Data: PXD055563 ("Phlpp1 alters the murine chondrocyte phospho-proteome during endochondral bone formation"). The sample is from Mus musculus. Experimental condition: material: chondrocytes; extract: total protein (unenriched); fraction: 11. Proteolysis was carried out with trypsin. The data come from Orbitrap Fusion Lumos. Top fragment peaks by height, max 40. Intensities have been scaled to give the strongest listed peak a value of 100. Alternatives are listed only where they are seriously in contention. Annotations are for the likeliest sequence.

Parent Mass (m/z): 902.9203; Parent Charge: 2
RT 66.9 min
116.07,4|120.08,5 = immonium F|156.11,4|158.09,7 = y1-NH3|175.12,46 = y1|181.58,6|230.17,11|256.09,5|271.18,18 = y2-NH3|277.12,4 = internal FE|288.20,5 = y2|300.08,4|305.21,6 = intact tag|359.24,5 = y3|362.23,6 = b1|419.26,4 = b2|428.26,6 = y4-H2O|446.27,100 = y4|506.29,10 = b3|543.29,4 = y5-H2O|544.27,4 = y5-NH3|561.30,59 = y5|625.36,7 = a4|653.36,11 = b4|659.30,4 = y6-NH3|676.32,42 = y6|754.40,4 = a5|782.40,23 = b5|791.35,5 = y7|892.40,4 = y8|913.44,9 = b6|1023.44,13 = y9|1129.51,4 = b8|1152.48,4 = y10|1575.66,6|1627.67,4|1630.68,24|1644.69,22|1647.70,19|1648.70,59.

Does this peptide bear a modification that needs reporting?
Yes, it has a TMTpro tag on the N-terminus.

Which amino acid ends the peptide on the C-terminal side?
Arginine, written R.

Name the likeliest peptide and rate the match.
[+304.2071]-GGSFEMTDDDSAIR - 99%

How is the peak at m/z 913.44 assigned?
m/z 913.44 corresponds to b6, i.e. the first 6 residues (GGSFEM), charge 1+.

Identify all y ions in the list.
y1, y2, y3, y4, y5, y6, y7, y8, y9 and y10.

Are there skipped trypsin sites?
No, none.